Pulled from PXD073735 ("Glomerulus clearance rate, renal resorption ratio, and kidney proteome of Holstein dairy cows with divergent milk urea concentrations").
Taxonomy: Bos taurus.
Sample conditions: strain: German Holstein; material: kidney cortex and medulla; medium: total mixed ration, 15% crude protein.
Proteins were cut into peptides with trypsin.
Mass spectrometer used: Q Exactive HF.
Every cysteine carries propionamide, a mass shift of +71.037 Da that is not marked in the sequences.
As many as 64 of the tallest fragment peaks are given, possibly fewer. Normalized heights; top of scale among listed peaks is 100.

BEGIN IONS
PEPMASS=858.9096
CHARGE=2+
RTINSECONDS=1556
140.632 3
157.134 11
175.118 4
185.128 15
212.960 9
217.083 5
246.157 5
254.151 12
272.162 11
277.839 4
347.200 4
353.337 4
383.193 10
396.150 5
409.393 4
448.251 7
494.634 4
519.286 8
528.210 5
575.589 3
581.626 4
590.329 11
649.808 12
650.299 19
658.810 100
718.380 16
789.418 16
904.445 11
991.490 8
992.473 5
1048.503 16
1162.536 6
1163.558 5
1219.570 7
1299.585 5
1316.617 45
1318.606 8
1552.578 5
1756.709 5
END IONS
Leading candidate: ALSEPGNGSDAGAAATTAR
Assignment confidence: confident
Modifications: none
Cleavages seen: 16 of 18
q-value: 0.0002
Source protein: Short-chain specific acyl-CoA dehydrogenase, mitochondrial (ACADS, Q3ZBF6)
Position in protein: 153-171
Measured neutral mass: 1715.805 Da
Cleavage: one end was not made by the enzyme
Residues the ladder does not order: A1-L2, G12-A13
Ion assignments: 175.118 [y_1] | 246.157 [y_2] | 347.200 [y_3] | 448.251 [y_4] | 519.286 [y_5] | 590.329 [y_6] | 718.380 [y_8] | 789.418 [y_9] | 904.445 [y_10] | 991.490 [y_11] | 1048.503 [y_12] | 1162.536 [y_13] | 1219.570 [y_14] | 1316.617 [y_15] | 658.810 [y_15 2+] | 185.128 [b_2] | 272.162 [b_3] | 1299.585 [y_15-NH3] | 649.808 [y_15-H2O 2+] | 650.299 [y_15-NH3 2+] | 254.151 [b_3-H2O] | 383.193 [b_4-H2O] | 157.134 [a_2] | 217.083 [internal SE]